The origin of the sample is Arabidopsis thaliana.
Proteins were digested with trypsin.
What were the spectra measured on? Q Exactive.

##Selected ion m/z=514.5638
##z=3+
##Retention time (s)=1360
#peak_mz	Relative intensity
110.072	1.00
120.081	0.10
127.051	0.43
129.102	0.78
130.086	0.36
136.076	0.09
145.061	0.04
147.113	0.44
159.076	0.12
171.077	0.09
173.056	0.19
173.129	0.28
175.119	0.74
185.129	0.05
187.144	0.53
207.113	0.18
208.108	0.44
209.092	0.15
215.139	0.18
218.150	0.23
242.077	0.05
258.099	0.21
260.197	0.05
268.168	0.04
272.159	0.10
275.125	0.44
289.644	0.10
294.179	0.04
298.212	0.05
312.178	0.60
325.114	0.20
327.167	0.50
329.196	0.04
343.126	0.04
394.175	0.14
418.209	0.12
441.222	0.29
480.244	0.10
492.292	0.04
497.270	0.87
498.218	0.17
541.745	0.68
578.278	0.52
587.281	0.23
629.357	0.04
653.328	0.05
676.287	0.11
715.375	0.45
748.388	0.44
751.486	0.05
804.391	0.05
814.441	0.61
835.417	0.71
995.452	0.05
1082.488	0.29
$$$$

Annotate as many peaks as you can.
ion	m/z
y1 +R	175.119
y2 +H	312.178
y3 +E	441.222
y4 +H	578.278
y4^2	289.644
y6 +GL	748.388
y7 +S	835.417
y7^2	418.209
y8 +C[Carbamidomethyl]	995.452
y9 +S	1082.488
y9^2	541.745
b2 +GD	173.056
b3-18	242.077
b4-18	343.126
a2	145.061
H immonium	110.072

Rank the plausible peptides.
GDSTVSC[Carbamidomethyl]SGLHEHR, 99%

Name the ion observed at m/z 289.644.
What appears at m/z 289.644 is y4^2, namely the last 4 residues (HEHR), charge 2+.